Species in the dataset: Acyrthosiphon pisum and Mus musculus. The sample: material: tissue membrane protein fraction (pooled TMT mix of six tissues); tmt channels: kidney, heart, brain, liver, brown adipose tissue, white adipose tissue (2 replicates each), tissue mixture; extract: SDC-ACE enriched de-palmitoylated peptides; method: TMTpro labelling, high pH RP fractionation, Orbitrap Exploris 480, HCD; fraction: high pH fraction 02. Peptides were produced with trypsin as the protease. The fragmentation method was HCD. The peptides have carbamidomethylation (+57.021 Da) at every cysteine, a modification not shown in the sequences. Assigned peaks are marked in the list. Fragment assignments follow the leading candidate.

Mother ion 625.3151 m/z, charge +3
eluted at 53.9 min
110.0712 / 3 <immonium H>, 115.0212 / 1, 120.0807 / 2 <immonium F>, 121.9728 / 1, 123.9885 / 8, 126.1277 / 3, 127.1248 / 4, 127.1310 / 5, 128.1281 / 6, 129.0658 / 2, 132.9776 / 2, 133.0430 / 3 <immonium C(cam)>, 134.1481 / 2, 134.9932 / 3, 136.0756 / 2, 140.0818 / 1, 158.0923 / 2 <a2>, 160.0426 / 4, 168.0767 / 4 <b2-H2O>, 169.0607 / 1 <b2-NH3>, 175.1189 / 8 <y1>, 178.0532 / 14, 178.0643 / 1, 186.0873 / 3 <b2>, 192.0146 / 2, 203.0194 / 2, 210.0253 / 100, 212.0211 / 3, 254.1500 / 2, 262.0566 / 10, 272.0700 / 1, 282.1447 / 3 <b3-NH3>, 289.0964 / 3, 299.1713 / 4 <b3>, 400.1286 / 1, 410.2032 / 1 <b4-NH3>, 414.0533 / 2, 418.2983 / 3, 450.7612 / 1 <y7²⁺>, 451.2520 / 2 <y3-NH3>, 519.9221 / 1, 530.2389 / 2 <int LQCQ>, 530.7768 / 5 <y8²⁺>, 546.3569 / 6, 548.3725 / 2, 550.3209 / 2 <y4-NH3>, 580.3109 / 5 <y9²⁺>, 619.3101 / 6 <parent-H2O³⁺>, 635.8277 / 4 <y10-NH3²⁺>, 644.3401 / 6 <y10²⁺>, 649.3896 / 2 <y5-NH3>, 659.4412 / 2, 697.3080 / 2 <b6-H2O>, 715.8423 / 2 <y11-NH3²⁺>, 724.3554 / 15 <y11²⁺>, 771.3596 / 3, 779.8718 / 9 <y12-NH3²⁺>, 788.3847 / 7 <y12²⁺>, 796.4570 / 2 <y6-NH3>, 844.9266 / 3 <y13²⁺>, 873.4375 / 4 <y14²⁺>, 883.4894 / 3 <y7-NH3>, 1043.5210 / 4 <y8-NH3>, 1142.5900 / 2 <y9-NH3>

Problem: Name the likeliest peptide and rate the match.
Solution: QGLQCQVCSFVVHRR
Conf.: 99%
Close rivals: -

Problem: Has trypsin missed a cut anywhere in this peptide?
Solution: After R14; 1 in total.

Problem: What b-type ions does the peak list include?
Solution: b2 and b3.